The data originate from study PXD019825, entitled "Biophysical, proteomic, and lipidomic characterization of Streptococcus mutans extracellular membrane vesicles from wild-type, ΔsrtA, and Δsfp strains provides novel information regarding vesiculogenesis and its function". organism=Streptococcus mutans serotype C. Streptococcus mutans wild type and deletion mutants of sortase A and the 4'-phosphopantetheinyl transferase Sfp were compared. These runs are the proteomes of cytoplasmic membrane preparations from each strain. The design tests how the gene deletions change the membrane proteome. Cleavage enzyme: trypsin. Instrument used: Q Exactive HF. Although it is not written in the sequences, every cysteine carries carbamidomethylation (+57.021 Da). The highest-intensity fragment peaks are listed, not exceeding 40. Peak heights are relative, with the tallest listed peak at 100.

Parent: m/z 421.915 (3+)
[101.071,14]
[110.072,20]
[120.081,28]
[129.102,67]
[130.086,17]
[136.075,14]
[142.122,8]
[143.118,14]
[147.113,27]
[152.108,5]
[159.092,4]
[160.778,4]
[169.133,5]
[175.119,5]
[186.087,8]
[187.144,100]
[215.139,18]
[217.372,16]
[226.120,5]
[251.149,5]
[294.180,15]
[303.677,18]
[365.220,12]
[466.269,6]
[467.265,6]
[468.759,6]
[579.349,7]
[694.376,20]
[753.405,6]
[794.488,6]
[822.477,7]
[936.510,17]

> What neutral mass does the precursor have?
1262.723 Da = 3 × (m/z − 1.00728).

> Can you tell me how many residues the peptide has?
It contains 11 residues.

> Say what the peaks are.
147.113 = y1, 294.180 = y2, 365.220 = y3, 466.269 = y4, 579.349 = y5, 694.376 = y6, 822.477 = y7, 936.510 = y8, 468.759 = y8++, 215.139 = b2, 129.102 = y1-H2O, 130.086 = y1-NH3, 187.144 = a2, 120.081 = F immonium

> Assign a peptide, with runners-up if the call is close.
ITINKDLTAFK
Match confidence: very strong, 99%

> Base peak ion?
Ion a2 is the peak at m/z 187.144: the first 2 residues (IT), charge 1+, minus CO.

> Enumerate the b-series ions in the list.
b2.